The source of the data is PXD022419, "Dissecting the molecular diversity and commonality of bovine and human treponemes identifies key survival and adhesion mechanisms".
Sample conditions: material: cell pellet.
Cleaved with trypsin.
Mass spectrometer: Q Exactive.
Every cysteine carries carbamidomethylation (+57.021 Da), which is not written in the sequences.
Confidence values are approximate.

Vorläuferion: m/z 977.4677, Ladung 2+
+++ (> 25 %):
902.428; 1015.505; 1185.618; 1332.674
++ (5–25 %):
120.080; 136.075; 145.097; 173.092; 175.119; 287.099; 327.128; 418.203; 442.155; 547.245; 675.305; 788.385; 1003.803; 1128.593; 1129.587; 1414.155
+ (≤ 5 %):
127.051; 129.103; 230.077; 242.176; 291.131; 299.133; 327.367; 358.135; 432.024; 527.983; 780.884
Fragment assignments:
ion	m/z
y1+	175.119
y3+	418.203
y4+	547.245
y5+	675.305
y6+	788.385
y7+	902.428
y8+	1015.505
y9+	1128.593
y10+	1185.618
y11+	1332.674
b2+	173.092
b4-NH3+	327.128
b5-NH3+	442.155
a2+	145.097
int. ND	230.077
int. GND	287.099
int. AGND	358.135
immonium F	120.080
immonium Y	136.075
y9+ isotope	1129.587
Shortlist:
- TAGNDYFGIINLQENER - 99%
Mods: none | Molecular formula: C84H128N24O30 | Share of listed intensity explained: 89% | Backbone bonds with an ion: 11 of 16 | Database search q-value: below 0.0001 | Source protein: Tetratricopeptide repeat protein (HMPREF9195_01450, A0AA87TER6) | Position in protein: 477-493 | Neutral mass: 1952.921 Da | Order not fixed by the main ion series: T1-A2, G3-Y6, N15-E16